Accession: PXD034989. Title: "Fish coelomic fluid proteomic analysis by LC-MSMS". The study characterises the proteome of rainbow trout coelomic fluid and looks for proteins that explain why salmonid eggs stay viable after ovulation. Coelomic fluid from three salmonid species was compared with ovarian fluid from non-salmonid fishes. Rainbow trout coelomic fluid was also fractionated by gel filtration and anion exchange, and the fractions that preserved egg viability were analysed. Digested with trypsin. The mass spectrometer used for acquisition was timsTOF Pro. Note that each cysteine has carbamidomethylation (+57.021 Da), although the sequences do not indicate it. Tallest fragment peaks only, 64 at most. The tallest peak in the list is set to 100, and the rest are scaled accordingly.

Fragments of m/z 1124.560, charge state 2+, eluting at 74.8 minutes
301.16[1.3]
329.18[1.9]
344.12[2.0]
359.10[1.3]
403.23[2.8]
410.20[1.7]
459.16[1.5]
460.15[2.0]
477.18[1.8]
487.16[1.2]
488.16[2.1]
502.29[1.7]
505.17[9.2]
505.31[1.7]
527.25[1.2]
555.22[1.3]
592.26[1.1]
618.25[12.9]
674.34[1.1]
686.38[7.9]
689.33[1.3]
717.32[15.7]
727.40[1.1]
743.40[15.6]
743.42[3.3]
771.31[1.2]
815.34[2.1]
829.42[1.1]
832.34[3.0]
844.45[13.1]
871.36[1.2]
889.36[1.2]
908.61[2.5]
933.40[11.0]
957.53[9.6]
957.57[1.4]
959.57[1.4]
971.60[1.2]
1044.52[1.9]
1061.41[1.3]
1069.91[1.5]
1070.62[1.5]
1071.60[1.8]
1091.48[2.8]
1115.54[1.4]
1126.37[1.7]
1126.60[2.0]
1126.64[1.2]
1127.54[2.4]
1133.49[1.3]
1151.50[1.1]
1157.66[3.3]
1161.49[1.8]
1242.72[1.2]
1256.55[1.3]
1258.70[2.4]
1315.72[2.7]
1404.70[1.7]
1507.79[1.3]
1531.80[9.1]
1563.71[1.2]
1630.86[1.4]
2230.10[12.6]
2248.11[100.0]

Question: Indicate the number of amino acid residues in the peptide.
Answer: 22 amino acid residues.

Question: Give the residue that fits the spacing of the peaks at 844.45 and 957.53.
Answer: The match is leucine or isoleucine (L/I): gap 113.08, residue mass 113.08.

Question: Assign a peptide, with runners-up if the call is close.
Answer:
  SGCEAIVDTGTSLITGPSVEVR [0.99]

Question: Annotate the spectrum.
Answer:
y(3): 403.23
a(5): 477.18
b(5)-H2O: 487.16
y(4): 502.29
b(5): 505.17
b(6): 618.25
y(6): 686.38
a(7): 689.33
b(7): 717.32
y(7): 743.40
b(8): 832.34
y(8): 844.45
b(9): 933.40
y(9): 957.53
y(10): 1070.62
b(11): 1091.48
parent-H2O++: 1115.54
y(11): 1157.66
y(12): 1258.70
y(13): 1315.72
y(15): 1531.80
y(16): 1630.86
parent: 2248.11

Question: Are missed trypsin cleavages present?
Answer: No site was missed.

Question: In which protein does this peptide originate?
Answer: Cathepsin D (ctsd, A0A8C9Y2H0, Sander lucioperca), residues 318 to 339.